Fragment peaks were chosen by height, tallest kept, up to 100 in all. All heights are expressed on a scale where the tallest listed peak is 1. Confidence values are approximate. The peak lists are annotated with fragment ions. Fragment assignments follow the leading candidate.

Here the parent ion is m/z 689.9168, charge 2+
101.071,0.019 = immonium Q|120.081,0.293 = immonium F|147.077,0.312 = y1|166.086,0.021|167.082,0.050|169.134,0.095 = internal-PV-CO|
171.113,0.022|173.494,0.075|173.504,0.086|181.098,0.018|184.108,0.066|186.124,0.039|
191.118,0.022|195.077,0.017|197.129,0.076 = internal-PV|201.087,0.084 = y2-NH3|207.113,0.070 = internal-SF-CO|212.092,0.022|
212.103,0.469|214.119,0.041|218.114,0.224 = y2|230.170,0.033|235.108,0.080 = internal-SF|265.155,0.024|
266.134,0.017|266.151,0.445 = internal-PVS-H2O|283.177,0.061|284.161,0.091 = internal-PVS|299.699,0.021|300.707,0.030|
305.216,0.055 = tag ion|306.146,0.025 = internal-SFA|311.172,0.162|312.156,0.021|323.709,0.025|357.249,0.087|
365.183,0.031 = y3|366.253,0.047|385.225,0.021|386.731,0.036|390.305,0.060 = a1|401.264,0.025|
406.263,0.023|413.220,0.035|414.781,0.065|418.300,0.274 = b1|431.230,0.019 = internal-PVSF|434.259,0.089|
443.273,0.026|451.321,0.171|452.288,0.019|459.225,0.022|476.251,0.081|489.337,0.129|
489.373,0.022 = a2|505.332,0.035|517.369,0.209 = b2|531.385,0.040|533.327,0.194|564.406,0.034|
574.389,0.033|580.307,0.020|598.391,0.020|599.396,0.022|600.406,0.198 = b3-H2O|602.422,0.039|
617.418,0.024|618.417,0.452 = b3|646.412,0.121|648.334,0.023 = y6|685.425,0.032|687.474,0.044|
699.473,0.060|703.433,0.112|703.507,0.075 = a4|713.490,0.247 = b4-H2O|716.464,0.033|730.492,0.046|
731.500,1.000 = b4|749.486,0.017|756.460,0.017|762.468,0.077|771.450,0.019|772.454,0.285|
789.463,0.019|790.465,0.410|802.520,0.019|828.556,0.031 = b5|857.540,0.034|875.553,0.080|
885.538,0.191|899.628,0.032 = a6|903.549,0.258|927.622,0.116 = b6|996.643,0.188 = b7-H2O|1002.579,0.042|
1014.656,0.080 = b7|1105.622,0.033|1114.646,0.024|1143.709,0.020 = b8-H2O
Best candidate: (tmtpro)-LVTLPVSFAQ
P(correct): 99%
Alternatives: none close
Precursor mass error: -0.1 ppm; Intensity explained: 52%; Backbone bonds with an ion: 9 of 9; Source protein: Leucine-rich repeat-containing protein 59 (Lrrc59, Q922Q8); Taxon: Mus musculus; Observed mass: 1377.819 Da

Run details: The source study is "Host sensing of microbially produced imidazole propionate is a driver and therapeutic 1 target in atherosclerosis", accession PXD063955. Species sampled: Mus musculus. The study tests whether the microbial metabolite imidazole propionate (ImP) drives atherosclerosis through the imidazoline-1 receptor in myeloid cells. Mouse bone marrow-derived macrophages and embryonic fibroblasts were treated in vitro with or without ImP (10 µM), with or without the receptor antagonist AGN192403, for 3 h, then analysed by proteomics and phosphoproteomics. Proteolysis was carried out with trypsin. How were the spectra acquired? On Orbitrap Fusion, using HCD.